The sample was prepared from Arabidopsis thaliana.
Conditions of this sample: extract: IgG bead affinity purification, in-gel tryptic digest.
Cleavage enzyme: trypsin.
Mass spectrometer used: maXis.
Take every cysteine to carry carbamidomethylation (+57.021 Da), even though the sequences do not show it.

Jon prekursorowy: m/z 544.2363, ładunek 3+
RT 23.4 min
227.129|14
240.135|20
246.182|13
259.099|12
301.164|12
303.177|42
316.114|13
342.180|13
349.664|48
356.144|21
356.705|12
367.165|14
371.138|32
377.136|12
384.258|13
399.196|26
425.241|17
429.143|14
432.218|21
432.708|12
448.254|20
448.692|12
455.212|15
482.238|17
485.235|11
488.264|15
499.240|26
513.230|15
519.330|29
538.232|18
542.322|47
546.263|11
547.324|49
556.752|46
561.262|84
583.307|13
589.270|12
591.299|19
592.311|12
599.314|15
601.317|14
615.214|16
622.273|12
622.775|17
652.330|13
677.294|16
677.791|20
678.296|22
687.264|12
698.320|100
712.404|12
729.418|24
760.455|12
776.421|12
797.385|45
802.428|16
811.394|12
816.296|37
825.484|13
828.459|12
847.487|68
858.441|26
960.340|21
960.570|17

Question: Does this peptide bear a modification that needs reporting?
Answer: None.

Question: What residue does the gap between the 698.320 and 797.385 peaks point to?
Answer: That is a gap of 99.065, so it matches valine (V) (residue mass 99.068).

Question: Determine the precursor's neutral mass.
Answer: In daltons, 1629.687, from (m/z − 1.00728) × 3.

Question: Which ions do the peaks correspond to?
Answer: 303.177 y(2)+, 432.218 y(3)+, 561.262 y(4)+, 698.320 y(5)+, 349.664 y(5)++, 797.385 y(6)+, 399.196 y(6)++, 499.240 y(8)++, 556.752 y(9)++, 622.273 y(10)++, 455.212 y(7)-NH3++, 677.294 y(11)-H2O++, 677.791 y(11)-NH3++, 371.138 b(3)-NH3+, 687.264 b(6)-H2O+, 816.296 b(7)-H2O+, 538.232 precursor-H2O+++, 316.114 int DAE, 622.775 y(10)++ iso1, 678.296 y(11)-NH3++ iso1

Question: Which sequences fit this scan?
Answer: QMQMDAEVHEEQR
Estimated confidence: high, 99%

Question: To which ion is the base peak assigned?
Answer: Ion y(5)+ is the peak at m/z 698.320: the last 5 residues (HEEQR), charge 1+.

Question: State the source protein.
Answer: At2g44200/F6E13.34 (At2g44200, O64855), residues 412 to 424 (shared; other genes: 3).